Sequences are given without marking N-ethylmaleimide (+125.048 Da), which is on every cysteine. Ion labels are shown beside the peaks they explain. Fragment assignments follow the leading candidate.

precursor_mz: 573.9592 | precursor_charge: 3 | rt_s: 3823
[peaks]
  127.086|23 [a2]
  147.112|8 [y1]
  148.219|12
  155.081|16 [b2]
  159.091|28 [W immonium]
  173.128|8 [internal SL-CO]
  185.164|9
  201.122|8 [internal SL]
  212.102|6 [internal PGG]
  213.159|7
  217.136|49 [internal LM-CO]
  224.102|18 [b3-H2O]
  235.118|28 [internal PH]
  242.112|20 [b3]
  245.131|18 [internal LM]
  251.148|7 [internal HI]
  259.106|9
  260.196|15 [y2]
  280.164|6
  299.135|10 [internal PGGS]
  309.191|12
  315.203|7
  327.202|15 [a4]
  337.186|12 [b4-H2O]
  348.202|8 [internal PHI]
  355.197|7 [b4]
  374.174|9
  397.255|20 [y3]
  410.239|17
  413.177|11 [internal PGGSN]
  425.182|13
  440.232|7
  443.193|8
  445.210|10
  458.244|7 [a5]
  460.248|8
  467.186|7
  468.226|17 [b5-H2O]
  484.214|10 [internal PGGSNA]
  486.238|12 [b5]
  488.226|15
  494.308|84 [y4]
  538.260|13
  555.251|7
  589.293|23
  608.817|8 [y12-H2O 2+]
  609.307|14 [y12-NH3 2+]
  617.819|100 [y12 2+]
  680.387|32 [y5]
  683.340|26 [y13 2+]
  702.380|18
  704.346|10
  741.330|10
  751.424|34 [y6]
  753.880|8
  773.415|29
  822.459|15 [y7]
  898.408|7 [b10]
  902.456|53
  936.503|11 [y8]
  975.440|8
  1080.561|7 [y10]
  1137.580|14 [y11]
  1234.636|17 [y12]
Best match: GPSLMPGGSNAAWPHIK (confident)
Mods: none
Molecular formula: C77H118N22O21S
Theoretical neutral mass: 1718.8563 Da
Share of listed intensity explained: 69%
Backbone bonds with an ion: 14 of 16
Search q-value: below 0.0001
Termini: one end was not made by the enzyme
Order not fixed by the main ion series: G1-P2, G8-S9

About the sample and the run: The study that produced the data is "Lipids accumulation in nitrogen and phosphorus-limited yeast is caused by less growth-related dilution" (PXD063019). Species listed for the study: Yarrowia lipolytica and Rhodotorula toruloides. The sample: strain: IFO0880; material: cells; method: label-free data-dependent acquisition, Orbitrap Fusion Lumos. Enzyme: trypsin. How were the ions fragmented? By HCD.